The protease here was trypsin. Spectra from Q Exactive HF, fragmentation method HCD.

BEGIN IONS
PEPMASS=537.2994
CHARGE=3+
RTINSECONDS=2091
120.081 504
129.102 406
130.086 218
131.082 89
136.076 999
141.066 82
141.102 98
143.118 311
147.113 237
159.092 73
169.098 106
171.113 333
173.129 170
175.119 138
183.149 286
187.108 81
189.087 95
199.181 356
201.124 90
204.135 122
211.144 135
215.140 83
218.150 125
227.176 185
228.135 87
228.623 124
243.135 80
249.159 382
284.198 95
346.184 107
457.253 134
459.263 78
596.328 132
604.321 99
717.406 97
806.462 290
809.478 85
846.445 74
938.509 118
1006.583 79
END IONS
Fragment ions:
* 175.119 = y1 +R
* 346.184 = y3 +GN
* 459.263 = y4 +I
* 596.328 = y5 +H
* 806.462 = y7 +PI
* 1006.583 = y9 +SL
* 171.113 = b2 +LG
* 228.135 = b3 +G
* 143.118 = a2
* 120.081 = imm F
Suggested sequence: LGGTQFSLPIHIGNR - near certain, 99%
Theoretical neutral mass: 1608.8736 Da; Precursor mass error: +1.7 ppm; Intensity explained: 28%; Observed mass: 1608.876 Da; Order not fixed by the main ion series: L1-G2, T4-F6, S7-L8, P9-I10, G13-N14